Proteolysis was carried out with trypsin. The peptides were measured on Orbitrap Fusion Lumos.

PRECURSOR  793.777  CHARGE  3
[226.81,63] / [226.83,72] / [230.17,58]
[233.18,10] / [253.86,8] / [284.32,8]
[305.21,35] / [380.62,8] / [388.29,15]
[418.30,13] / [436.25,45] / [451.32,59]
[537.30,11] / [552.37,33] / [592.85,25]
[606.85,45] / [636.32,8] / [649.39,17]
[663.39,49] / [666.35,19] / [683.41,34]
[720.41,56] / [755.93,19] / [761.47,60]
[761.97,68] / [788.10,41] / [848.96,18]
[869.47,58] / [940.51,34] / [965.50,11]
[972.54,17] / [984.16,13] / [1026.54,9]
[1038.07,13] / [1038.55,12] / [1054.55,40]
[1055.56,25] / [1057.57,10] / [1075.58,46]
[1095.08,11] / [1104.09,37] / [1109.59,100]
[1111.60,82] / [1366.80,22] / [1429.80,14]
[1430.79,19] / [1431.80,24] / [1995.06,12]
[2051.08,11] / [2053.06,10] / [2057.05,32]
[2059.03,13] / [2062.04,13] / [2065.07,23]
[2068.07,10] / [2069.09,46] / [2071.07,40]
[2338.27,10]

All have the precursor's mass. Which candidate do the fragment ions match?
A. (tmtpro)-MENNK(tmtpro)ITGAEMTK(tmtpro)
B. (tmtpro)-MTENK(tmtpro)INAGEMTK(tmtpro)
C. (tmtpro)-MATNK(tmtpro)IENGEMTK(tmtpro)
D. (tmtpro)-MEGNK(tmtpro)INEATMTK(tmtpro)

Candidate B: (tmtpro)-MTENK(tmtpro)INAGEMTK(tmtpro). Matching b and y ions: 8 for A, 15 for B, 8 for C and 6 for D.

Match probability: 0.99
Ions assigned: tag ion 305.21, b1 436.25, y1 451.32, b2 537.30, y2 552.37, b5^2+ 606.85, b6^2+ 663.39, b3 666.35, y3 683.41, b7^2+ 720.41, b8^2+ 755.93, parent-NH3^3+ 788.10, b10^2+ 848.96, y5 869.47, y6 940.51, y12^2+ 972.54, y7 1054.55